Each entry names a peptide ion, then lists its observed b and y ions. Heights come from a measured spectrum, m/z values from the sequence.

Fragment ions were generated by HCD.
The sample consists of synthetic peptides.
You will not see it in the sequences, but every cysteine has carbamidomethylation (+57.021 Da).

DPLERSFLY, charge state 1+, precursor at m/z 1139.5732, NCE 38
1024.55 100% <y(8)>
685.37 18% <y(5)>
326.17 9% <b(3)>
213.09 8% <b(2)>
455.21 5% <b(4)>
611.31 3% <b(5)>
814.41 2% <y(6)>
295.17 2% <y(2)>
927.49 1% <y(7)>

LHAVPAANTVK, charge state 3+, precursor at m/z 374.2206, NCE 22
421.26 100% <b(4)>
532.31 59% <y(5)>
259.66 33% <b(5)^2+>
461.27 32% <y(4)>
589.35 30% <b(6)>
350.70 29% <y(7)^2+>
603.35 27% <y(6)>
322.19 25% <b(3)>
347.23 9% <y(3)>
251.15 8% <b(2)>
147.11 6% <y(1)>
246.18 5% <y(2)>
660.38 4% <b(7)>
266.66 4% <y(5)^2+>
700.40 4% <y(7)>
295.18 4% <b(6)^2+>
330.70 4% <b(7)^2+>
518.31 3% <b(5)>
231.14 2% <y(4)^2+>
504.29 1% <y(10)^2+>
438.24 1% <b(9)^2+>
211.13 1% <b(4)^2+>
387.72 1% <b(8)^2+>
774.43 1% <b(8)>
875.47 1% <b(9)>

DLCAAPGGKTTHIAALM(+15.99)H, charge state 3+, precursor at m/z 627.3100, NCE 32
156.08 100% <y(1)>
303.11 47% <y(2)>
675.35 36% <y(13)^2+>
389.15 31% <b(3)>
229.12 31% <b(2)>
558.27 16% <y(5)>
460.19 15% <b(4)>
710.87 11% <y(14)^2+>
598.32 9% <y(11)^2+>
531.22 8% <b(5)>
416.20 8% <y(3)>
487.23 8% <y(4)>
671.35 7% <y(6)>
746.39 6% <y(15)^2+>
808.41 5% <y(7)>
1195.63 4% <y(11)>
626.83 3% <y(12)^2+>

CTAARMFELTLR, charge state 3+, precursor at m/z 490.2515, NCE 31
604.33 100% <y(10)^2+>
654.86 52% <y(11)^2+>
502.33 24% <y(4)>
568.82 24% <y(9)^2+>
175.12 20% <y(1)>
389.25 19% <y(3)>
631.38 12% <y(5)>
262.09 6% <b(2)>
288.20 5% <y(2)>
909.49 3% <y(7)>
778.45 3% <y(6)>
967.41 2% <b(8)>

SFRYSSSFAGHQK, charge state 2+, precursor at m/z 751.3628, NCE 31
678.31 100% <b(12)^2+>
1090.50 90% <b(10)>
1227.55 58% <b(11)>
614.28 47% <b(11)^2+>
275.17 36% <y(2)>
1033.47 29% <b(9)>
469.25 25% <y(4)>
962.44 18% <b(8)>
540.29 16% <y(5)>
412.23 16% <y(3)>
1111.52 14% <y(10)>
147.11 13% <y(1)>
391.21 12% <b(3)>
815.37 11% <b(7)>
1355.61 9% <b(12)>
948.45 8% <y(9)>

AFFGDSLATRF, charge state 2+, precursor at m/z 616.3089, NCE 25
1013.51 100% <y(9)>
866.44 92% <y(8)>
219.11 47% <b(2)>
507.26 46% <y(9)^2+>
494.27 34% <y(4)>
694.39 28% <y(6)>
809.42 24% <y(7)>
607.36 15% <y(5)>
423.24 12% <y(3)>
366.18 12% <b(3)>
580.79 9% <y(10)^2+>
322.19 6% <y(2)>
538.23 5% <b(5)>
533.77 4% <b(10)^2+>
625.26 4% <b(6)>
166.09 3% <y(1)>
1066.53 3% <b(10)>
738.35 2% <b(7)>
910.43 1% <b(9)>
1160.57 1% <y(10)>

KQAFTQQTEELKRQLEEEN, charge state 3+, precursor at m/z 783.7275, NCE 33
133.06 100% <y(1)>
1047.01 67% <y(17)^2+>
257.16 62% <b(2)>
1045.53 56% <y(8)>
917.43 55% <y(7)>
328.20 49% <b(3)>
704.37 45% <b(6)>
475.27 38% <b(4)>
937.96 36% <y(15)^2+>
576.31 32% <b(5)>
915.50 30% <b(15)^2+>
1011.49 29% <y(16)^2+>
1111.04 27% <y(18)^2+>
1158.61 24% <y(9)>
980.02 23% <b(16)^2+>
1044.54 21% <b(17)^2+>
1287.65 20% <y(10)>
262.10 19% <y(2)>
832.43 19% <b(7)>
794.93 15% <b(13)^2+>
858.96 15% <b(14)^2+>
644.33 14% <y(10)^2+>
887.43 14% <y(14)^2+>
1191.56 13% <b(10)>
467.24 12% <b(8)^2+>
352.69 12% <b(6)^2+>
823.41 11% <y(13)^2+>
759.38 11% <y(12)^2+>
459.22 11% <y(7)^2+>
391.15 11% <y(3)>
1109.06 11% <b(18)^2+>
523.27 10% <y(8)^2+>
416.72 10% <b(7)^2+>
933.48 10% <b(8)>
1062.52 9% <b(9)>
579.81 8% <y(9)^2+>
520.19 8% <y(4)>
1304.65 6% <b(11)>
531.76 6% <b(9)^2+>
633.27 4% <y(5)>

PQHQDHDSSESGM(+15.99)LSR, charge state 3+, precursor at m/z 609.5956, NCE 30
801.33 100% <y(14)^2+>
429.68 74% <b(7)^2+>
226.12 59% <b(2)>
666.32 50% <y(6)>
473.19 39% <b(8)^2+>
581.23 36% <b(10)^2+>
969.43 31% <y(9)>
882.40 27% <y(8)>
579.29 26% <y(5)>
372.16 22% <b(6)^2+>
795.37 21% <y(7)>
611.26 19% <y(11)^2+>
516.71 17% <b(9)^2+>
606.26 15% <b(5)>
732.80 14% <y(13)^2+>
1084.46 14% <y(10)>
624.75 12% <b(11)^2+>
363.18 11% <b(3)>
865.36 11% <y(15)^2+>
375.24 9% <y(3)>
262.15 9% <y(2)>
175.12 8% <y(1)>
726.78 8% <b(13)^2+>
743.32 7% <b(6)>
491.24 5% <b(4)>
522.27 5% <y(4)>
783.32 5% <b(14)^2+>
653.26 5% <b(12)^2+>
668.78 4% <y(12)^2+>
333.67 4% <y(6)^2+>
1336.54 4% <y(12)>
858.35 3% <b(7)>
1161.46 2% <b(10)>

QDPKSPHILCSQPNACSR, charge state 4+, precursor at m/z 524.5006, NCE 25
704.31 100% <y(6)>
352.66 95% <y(6)^2+>
493.22 38% <y(4)>
632.31 38% <b(11)^2+>
696.34 35% <b(12)^2+>
588.80 23% <b(10)^2+>
607.26 22% <y(5)>
422.18 22% <y(3)>
244.09 12% <b(2)>
262.15 8% <y(2)>
508.78 7% <b(9)^2+>
421.88 5% <b(11)^3+>
464.56 4% <b(12)^3+>
392.87 4% <b(10)^3+>
452.24 4% <b(8)^2+>
558.61 3% <b(15)^3+>
247.11 3% <y(4)^2+>
395.70 2% <b(7)^2+>
790.38 2% <b(7)>
617.97 2% <y(16)^3+>
903.47 2% <b(8)>
211.59 2% <y(3)^2+>
175.12 1% <y(1)>
1016.55 1% <b(9)>
801.89 1% <b(14)^2+>
534.93 1% <b(14)^3+>
837.41 1% <b(15)^2+>
469.24 1% <b(4)>
513.91 1% <y(13)^3+>
416.69 1% <y(7)^2+>
496.91 1% <b(13)^3+>
556.27 1% <b(5)>
919.41 1% <y(8)>
744.87 1% <b(13)^2+>
656.31 1% <y(17)^3+>

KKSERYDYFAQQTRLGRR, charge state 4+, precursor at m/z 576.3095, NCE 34
725.38 100% <y(17)^3+>
682.68 93% <y(16)^3+>
129.10 89% <b(2)^2+>
175.12 59% <y(1)>
698.38 19% <y(11)^2+>
454.24 11% <b(7)^2+>
543.32 11% <y(9)^2+>
616.85 8% <y(10)^2+>
710.04 7% <b(17)^3+>
609.30 5% <b(9)^2+>
610.66 5% <y(14)^3+>
257.20 5% <b(2)>
980.00 4% <y(15)^2+>
653.67 4% <y(15)^3+>
837.43 4% <y(13)^2+>
507.80 3% <y(8)^2+>
549.27 3% <b(13)^3+>
823.40 3% <b(13)^2+>
465.92 2% <y(11)^3+>
535.77 2% <b(8)^2+>
315.19 2% <b(5)^2+>
708.85 2% <b(11)^2+>
601.30 2% <b(14)^3+>
473.27 2% <b(4)>
644.82 1% <b(10)^2+>